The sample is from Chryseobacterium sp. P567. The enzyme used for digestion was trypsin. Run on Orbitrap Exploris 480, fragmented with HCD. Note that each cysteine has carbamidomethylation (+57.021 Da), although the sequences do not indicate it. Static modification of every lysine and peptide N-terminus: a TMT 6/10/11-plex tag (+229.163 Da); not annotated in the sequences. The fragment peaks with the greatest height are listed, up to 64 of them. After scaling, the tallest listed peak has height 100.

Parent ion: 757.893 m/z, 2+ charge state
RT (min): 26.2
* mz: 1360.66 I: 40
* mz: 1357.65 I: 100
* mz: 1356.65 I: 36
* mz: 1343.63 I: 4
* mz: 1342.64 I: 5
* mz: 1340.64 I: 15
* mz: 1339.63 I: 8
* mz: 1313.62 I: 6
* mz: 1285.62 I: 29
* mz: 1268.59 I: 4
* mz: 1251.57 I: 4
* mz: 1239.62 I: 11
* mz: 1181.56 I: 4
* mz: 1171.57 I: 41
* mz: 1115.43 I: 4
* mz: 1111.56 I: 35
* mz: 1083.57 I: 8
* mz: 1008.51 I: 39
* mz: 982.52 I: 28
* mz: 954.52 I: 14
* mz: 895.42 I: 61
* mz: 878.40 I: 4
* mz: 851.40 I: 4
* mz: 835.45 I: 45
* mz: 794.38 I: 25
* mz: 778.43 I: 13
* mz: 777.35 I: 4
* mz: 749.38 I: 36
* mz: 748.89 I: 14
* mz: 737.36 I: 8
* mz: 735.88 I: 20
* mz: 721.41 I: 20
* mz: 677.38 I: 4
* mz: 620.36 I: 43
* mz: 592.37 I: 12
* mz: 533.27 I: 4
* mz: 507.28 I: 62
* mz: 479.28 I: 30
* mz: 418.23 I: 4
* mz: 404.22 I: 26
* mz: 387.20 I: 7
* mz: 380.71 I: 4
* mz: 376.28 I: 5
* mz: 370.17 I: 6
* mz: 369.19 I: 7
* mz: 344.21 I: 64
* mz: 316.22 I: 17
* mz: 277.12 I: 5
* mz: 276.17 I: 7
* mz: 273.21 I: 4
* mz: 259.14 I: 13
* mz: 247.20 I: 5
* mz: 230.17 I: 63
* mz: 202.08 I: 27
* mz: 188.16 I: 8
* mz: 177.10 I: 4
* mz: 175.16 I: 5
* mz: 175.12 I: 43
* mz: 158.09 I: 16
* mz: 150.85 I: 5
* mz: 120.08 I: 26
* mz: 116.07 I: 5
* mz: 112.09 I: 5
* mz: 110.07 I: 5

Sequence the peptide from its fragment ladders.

The 2+ precursor at m/z 757.893 corresponds to a neutral mass of 1513.771 Da.

y ladder, read from the C-terminal end, beginning with water plus a proton (19.018):
y1 175.12: +156.10 = R
y2 276.17: +101.05 = T
y3 404.22: +128.05 = Q
y4 533.27: +129.05 = E
y6 737.36: +204.09 = a gap (could be F + G, in either order)
y7 794.38: +57.02 = G
y8 895.42: +101.04 = T
y9 1008.51: +113.09 = L/I
y10 1171.57: +163.06 = Y
MH+ - last y ion: 343.21 = N with the terminal +229.16

For the b series, read from the N-terminus and start from a proton (1.007):
b1 344.21: +343.20 = N with the terminal +229.16
b2 507.28: +163.07 = Y
b3 620.36: +113.08 = L/I
b4 721.41: +101.05 = T
b5 778.43: +57.02 = G
b6 835.45: +57.02 = G
b7 982.52: +147.07 = F
b8 1111.56: +129.04 = E
b9 1239.62: +128.06 = Q
From the final b ion to the whole peptide (MH+ minus water): 257.15 = a gap (could be R + T, in either order)

The spectrum is assigned to NYITGGFEQTR, calculated mass 1513.773 Da. Telling L from I takes more than these masses.

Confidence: confident
Fragment annotation:
| m/z | ion |
|---|---|
| 344.21 | b_1 |
| 230.17 | whole tag |
| 507.28 | b_2 |
| 895.42 | y_8 |
| 835.45 | b_6 |
| 175.12 | y_1 |
| 620.36 | b_3 |
| 1171.57 | y_10 |
| 1008.51 | y_9 |
| 749.38 | precursor-NH3++ |
| 1111.56 | b_8 |
| 479.28 | a_2 |
| 982.52 | b_7 |
| 120.08 | imm. F |
| 404.22 | y_3 |
| 794.38 | y_7 |
| 721.41 | b_4 |
| 316.22 | a_1 |
| 158.09 | y_1-NH3 |
| 748.89 | precursor-H2O++ |
| 954.52 | a_7 |
| 259.14 | y_2-NH3 |
| 778.43 | b_5 |
| 592.37 | a_3 |
| 1239.62 | b_9 |
| 737.36 | y_6 |
| 1083.57 | a_8 |
| 387.20 | y_3-NH3 |
| 276.17 | y_2 |
| 112.09 | imm. R-NH3 |
| 277.12 | internal FE |
| 777.35 | y_7-NH3 |
| 878.40 | y_8-NH3 |
| 533.27 | y_4 |